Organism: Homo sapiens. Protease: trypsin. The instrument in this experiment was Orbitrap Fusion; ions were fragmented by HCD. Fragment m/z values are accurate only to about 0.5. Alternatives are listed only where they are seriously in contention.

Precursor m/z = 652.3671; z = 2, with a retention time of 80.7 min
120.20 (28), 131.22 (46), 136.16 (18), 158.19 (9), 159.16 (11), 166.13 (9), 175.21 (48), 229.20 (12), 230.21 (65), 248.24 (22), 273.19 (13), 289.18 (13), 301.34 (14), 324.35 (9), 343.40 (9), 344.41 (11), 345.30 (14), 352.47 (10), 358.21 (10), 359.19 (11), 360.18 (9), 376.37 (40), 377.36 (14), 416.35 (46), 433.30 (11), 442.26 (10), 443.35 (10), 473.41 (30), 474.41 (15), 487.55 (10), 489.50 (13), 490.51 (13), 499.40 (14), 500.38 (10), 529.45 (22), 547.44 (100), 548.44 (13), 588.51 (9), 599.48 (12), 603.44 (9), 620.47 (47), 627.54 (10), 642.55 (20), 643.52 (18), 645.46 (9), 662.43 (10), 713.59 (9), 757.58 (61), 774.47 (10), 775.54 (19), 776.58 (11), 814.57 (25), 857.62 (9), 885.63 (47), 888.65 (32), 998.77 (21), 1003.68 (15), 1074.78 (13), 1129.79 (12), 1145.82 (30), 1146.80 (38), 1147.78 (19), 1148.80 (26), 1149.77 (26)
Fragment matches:
158.19 → y1-17
175.21 → y1
301.34 → b1
416.35 → b2
473.41 → y4-17
529.45 → b3
547.44 → y5
548.44 → y5 13C
642.55 → b4
645.46 → y6-17
662.43 → y6
757.58 → b5
775.54 → y7
776.58 → y7 13C
814.57 → b6
857.62 → a7
885.63 → b7
888.65 → y8
998.77 → b8
1003.68 → y9
1129.79 → b9
Suggested sequence: [TMT6plex]-ADILDGALMR
Confidence in the match: firm
Modifications: a TMT 6/10/11-plex tag on the N-terminus
Molecular formula: C53[13C]4H99N14[15N]O17S
Monoisotopic mass: 1302.7169 Da
Error: +2.1 ppm
Backbone bonds with an ion: 9 of 9
Species: Homo sapiens
Residues whose order the peaks leave open: none